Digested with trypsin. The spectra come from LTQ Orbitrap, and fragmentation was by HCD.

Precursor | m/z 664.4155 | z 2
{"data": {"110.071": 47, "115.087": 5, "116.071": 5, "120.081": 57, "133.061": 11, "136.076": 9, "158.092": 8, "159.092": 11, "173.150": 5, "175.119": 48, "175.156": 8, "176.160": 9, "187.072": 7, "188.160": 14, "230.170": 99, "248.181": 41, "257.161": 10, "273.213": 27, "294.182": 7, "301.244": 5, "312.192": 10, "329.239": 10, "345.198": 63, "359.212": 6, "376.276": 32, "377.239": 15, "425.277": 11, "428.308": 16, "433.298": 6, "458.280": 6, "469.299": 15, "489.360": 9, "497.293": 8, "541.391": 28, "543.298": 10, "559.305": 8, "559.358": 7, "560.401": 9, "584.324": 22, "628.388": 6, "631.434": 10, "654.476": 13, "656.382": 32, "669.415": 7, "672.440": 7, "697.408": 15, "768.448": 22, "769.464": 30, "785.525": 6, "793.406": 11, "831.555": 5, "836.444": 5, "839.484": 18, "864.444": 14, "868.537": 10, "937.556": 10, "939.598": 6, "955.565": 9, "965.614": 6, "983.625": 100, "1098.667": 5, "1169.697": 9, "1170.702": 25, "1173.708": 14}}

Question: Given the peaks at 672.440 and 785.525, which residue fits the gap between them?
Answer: The separation is 113.085, consistent with leucine or isoleucine (L/I) at residue mass 113.084.

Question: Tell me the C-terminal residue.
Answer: R, that is, arginine.

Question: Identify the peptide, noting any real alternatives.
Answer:
1) [TMT6plex]-DPTLLVSVVR: 90%

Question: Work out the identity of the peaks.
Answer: y9 (983.625), tag ion (230.170), b1 (345.198), y1 (175.119), b4 (656.382), b5 (769.464), int PTLL (425.277), b7-H2O (937.556), b3 (543.298), int PTL (312.192), y2-NH3 (257.161), b6 (868.537), b7 (955.565), y1-NH3 (158.092), int PTL-H2O (294.182), y5 (559.358), y6 (672.440), y9-H2O (965.614), a4 (628.388), y7 (785.525)

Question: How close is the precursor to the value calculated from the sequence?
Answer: The error is +6.8 ppm relative to the theoretical m/z of 664.4110.

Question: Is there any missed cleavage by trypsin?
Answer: No missed sites.

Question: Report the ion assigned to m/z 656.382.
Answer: m/z: 656.382 | Ion: b4 | Description: the first 4 residues (DPTL), charge 1+